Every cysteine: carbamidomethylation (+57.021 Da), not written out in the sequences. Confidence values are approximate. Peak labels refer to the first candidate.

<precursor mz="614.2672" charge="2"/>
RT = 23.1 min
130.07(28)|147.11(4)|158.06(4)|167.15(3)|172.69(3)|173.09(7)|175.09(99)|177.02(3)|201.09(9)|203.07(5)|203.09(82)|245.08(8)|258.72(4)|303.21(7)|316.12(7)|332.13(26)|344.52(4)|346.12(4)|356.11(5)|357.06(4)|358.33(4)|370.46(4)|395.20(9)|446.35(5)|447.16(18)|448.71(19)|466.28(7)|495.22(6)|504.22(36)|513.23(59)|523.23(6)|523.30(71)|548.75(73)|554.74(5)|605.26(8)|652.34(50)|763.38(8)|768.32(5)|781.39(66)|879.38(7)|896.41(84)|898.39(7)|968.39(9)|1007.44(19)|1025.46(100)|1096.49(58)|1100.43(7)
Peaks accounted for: 1025.46 y8 | 175.09 a2 | 896.41 y7 | 203.09 b2 | 548.75 y9²⁺ | 523.30 y4 | 781.39 y6 | 513.23 y8²⁺ | 1096.49 y9 | 652.34 y5 | 504.22 y8-H2O²⁺ | 332.13 b3 | 1007.44 y8-H2O | 448.71 y7²⁺ | 447.16 b4 | 201.09 internal AE | 245.08 internal ED | 605.26 parent-H2O²⁺ | 763.38 y6-H2O | 879.38 y7-NH3 | 303.21 y2 | 173.09 internal AE-CO | 316.12 internal AED | 466.28 y3 | 147.11 y1
Best candidate: MAEDEEGYRK
Certainty: firm
Alternative assignments: none
Calculated mass: 1226.5238 Da
Mass error: -3.2 ppm
Intensity explained: 88%
Bonds covered: 9 of 9

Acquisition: Sample source (organism): Homo sapiens. Fragmentation = HCD.